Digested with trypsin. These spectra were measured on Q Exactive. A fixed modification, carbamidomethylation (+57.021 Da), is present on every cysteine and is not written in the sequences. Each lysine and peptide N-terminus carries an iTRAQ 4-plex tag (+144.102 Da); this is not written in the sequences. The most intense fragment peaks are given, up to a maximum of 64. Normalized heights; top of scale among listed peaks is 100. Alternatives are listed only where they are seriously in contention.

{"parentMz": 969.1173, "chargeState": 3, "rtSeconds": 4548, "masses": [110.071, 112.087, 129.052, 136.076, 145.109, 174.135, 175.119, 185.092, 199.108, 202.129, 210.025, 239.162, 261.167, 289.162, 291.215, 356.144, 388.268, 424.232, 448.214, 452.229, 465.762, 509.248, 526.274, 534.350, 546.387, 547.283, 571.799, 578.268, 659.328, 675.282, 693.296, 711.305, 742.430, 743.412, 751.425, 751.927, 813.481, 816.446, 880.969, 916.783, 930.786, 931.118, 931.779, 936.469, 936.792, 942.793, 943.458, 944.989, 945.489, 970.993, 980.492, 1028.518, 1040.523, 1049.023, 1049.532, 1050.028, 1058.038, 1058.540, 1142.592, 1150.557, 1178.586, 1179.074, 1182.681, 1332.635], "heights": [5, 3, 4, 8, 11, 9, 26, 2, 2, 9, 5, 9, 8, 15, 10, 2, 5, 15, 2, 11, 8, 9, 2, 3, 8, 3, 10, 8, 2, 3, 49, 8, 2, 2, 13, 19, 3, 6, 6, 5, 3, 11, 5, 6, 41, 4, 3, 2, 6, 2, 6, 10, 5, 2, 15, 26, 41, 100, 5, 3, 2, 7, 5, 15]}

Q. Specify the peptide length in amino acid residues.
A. Length: 22 residues.

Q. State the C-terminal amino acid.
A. Arginine (R)

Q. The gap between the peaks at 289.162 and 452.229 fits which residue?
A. The distance between the peaks is 163.067, which fits the residue mass of tyrosine (Y), 163.063.

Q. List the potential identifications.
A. GSYGS(+79.97)DPEEEEYRQQLAAHSKR
Assignment confidence: 99%

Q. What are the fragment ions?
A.
* 1058.540 = y16++ iso1
* 693.296 = b6-H3PO4
* 1058.038 = y16++
* 175.119 = y1
* 1050.028 = y16-NH3++ iso1
* 751.927 = y11++ iso1
* 289.162 = b2
* 1049.532 = y16-NH3++
* 424.232 = a3
* 751.425 = y11++
* 145.109 = intact tag
* 452.229 = b3
* 202.129 = b1
* 509.248 = b4
* 174.135 = a1
* 261.167 = a2
* 136.076 = imm Y
* 578.268 = b5-H3PO4
* 110.071 = imm H
* 1182.681 = y9
* 112.087 = imm R-NH3
* 534.350 = y3
* 813.481 = y6
* 1178.586 = y19-H3PO4++
* 1049.023 = y16-H2O++
* 944.989 = y14++
* 356.144 = int PEE

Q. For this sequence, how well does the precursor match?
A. Against the calculated m/z of 969.1167, the error is +0.6 ppm.

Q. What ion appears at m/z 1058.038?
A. Identity of m/z 1058.038: y16++ - the last 16 residues (PEEEEYRQQLAAHSKR), charge 2+.

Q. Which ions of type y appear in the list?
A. y1, y3, y6, y9, y11, y14 and y16.

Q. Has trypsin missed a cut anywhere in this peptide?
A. 2 missed, following R13 and K21.